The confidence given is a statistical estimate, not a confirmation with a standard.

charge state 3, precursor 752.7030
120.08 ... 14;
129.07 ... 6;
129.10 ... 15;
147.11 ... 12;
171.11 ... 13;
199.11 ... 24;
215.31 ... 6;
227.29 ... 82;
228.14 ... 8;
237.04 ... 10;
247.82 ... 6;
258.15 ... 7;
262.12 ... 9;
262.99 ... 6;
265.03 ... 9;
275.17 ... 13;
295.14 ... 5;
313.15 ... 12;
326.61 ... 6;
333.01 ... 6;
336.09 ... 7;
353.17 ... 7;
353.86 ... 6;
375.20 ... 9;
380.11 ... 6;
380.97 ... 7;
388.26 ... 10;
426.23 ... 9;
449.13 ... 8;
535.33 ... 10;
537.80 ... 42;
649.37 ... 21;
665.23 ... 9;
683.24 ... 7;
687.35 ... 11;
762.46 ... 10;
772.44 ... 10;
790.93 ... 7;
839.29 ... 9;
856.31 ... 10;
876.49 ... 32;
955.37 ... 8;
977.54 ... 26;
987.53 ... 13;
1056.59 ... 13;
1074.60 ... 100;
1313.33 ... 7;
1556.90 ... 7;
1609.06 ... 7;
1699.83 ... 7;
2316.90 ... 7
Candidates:
1. DC[Trioxidation]LSNFQVAGVPTNINFLQK (85%)
Modifications: trioxidation on C2 | Precursor mass error: -0.9 ppm | Explained intensity: 67% | Bonds covered: 12 of 19 | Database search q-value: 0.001
Fragment assignments:
147.11,y1
275.17,y2
388.26,y3
535.33,y4
649.37,y5
762.46,y6
876.49,y7
977.54,y8
1074.60,y9
537.80,y9^2
380.11,b3
856.31,b7
955.37,b8
129.10,y1-H2O
258.15,y2-NH3
1056.59,y9-H2O
449.13,b4-H2O
839.29,b7-NH3
129.07,internal-AG
171.11,internal-VA
199.11,internal-PT
228.14,internal-QV
262.12,internal-NF
295.14,internal-PTN-H2O
313.15,internal-PTN
375.20,internal-FQV
426.23,internal-PTNI
687.35,internal-PTNINF
120.08,immonium F

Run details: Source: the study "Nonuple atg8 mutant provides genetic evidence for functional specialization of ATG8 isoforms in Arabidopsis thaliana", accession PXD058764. The sample was prepared from Arabidopsis thaliana. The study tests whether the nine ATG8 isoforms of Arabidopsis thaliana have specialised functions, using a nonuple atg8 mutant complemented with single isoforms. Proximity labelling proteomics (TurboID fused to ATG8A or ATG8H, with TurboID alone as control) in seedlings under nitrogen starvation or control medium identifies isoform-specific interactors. Experimental condition: strain: Col-0; material: seedlings, 7-day-old; extract: streptavidin pull-down of biotinylated proteins, on-bead trypsin digest. Protease used: trypsin. Acquired on Orbitrap Exploris 480 with HCD.